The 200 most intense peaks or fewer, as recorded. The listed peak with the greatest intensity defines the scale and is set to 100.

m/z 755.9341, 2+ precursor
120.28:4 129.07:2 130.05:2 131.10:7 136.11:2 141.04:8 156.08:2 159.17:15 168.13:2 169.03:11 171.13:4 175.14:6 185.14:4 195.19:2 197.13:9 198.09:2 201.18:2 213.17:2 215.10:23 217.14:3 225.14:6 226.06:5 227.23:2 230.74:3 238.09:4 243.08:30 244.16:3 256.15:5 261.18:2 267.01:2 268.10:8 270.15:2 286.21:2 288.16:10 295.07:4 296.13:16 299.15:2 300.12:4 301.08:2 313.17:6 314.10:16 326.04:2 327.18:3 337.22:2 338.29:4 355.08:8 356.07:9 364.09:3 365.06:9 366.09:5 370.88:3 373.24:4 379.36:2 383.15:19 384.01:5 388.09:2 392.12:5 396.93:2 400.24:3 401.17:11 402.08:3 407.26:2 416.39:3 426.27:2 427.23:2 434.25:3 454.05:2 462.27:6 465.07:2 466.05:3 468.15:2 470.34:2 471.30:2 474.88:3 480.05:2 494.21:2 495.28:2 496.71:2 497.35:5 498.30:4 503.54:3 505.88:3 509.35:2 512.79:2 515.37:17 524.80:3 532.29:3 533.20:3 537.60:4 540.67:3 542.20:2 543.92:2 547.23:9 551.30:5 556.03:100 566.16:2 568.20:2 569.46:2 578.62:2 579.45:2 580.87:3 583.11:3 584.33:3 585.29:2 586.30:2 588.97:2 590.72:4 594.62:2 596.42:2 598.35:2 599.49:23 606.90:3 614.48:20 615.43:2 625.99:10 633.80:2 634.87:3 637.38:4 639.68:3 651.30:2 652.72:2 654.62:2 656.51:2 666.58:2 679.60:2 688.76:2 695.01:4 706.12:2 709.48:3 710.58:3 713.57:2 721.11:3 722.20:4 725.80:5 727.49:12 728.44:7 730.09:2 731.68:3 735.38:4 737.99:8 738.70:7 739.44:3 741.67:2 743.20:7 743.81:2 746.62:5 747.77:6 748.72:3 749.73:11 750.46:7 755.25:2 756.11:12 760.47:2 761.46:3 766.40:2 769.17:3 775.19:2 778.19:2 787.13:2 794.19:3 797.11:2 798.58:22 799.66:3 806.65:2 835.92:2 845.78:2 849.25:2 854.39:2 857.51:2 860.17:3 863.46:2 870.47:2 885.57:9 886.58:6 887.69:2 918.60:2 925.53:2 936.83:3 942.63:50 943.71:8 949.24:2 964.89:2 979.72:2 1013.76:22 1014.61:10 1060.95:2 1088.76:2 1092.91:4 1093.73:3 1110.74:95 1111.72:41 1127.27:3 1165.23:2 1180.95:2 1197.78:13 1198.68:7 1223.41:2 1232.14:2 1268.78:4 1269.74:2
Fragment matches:
175.14 y1 +R
288.16 y2 +I
515.37 y4 +NL
614.48 y5 +V
727.49 y6 +L
798.58 y7 +A
885.57 y8 +S
942.63 y9 +G
1013.76 y10 +A
1110.74 y11 +P
556.03 y11(2+)
1197.78 y12 +S
599.49 y12(2+)
1268.78 y13 +A
243.08 b2 +EL
314.10 b3 +A
401.17 b4 +S
569.46 b6 +PA
225.14 b2-H2O
296.13 b3-H2O
383.15 b4-H2O
551.30 b6-H2O
766.40 b9-H2O
215.10 a2
286.21 a3
373.24 a4
470.34 a5
384.01 b4-H2O iso1
402.08 b4 iso1
615.43 y5 iso1
728.44 y6 iso1
799.66 y7 iso1
943.71 y9 iso1
1014.61 y10 iso1
1111.72 y11 iso1
1198.68 y12 iso1
1269.74 y13 iso1
Assignment: ELASPAGSALVNLIR, probability 0.99
Molecular formula: C66H115N19O21
Monoisotopic mass: 1509.8515 Da
Backbone bonds with an ion: 12 of 14
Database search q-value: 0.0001
Measured neutral mass: 1509.854 Da

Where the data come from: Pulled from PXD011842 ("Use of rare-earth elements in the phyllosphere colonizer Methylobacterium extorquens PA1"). The biological source of the sample is Methylorubrum extorquens PA1. Conditions of this sample: strain: PA1; material: bacterial cells; setting: in planta (Arabidopsis thaliana phyllosphere). Digested with trypsin. Spectra were recorded on Orbitrap Fusion using HCD fragmentation. Low-resolution MS/MS; allow 0.5 m/z on fragment masses.